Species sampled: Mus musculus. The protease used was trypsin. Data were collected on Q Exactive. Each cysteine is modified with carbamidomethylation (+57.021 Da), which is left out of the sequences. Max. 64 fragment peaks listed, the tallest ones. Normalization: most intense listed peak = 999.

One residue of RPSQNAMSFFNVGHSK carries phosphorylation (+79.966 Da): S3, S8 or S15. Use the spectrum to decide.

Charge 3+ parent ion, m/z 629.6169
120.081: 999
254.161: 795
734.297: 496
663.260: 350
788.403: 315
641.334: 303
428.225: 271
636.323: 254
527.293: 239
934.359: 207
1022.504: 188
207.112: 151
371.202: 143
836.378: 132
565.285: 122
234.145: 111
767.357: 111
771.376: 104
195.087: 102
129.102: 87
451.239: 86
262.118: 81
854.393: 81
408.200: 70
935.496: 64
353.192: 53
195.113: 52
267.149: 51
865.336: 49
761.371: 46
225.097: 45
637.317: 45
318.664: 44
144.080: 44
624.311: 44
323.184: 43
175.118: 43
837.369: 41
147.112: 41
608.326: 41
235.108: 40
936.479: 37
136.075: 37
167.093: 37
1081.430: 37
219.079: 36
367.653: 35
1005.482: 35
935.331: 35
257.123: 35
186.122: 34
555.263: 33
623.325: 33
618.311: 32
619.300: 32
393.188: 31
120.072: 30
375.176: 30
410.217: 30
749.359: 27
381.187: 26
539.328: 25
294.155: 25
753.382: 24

Take b5 at 663.260, b6 at 734.297 and y9 at 1022.504: this evidence fits S3 and not S8. The modification must be on S3, not on S15, to fit b5 at 663.260, b6 at 734.297 and y7 at 788.403. The site is S3: RPS(ph)QNAMSFFNVGHSK.

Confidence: very high
Peak assignments: immonium F (120.081); b2 (254.161); b6 (734.297); b5 (663.260); y7 (788.403); y6 (641.334); y4 (428.225); b6-H3PO4 (636.323); y5 (527.293); b8-H2O (934.359); y9 (1022.504); internal SF-CO (207.112); y3 (371.202); b5-H3PO4 (565.285); y2 (234.145); b7-H3PO4 (767.357); y7-NH3 (771.376); internal GH (195.087); y1-H2O (129.102); b4-H3PO4 (451.239); internal FN (262.118); b8-H3PO4 (854.393); internal NVGH (408.200); y3-H2O (353.192); b7 (865.336); internal HS (225.097); b6-H3PO4 2+ (318.664); y6-NH3 (624.311); b3-H3PO4 (323.184); y1 (147.112); internal SF (235.108); internal GH-CO (167.093); b9-H2O (1081.430); internal MS (219.079); b6 2+ (367.653); y9-NH3 (1005.482); y6-H2O (623.325); y4-H2O (410.217); internal VGHS (381.187); internal VGH (294.155)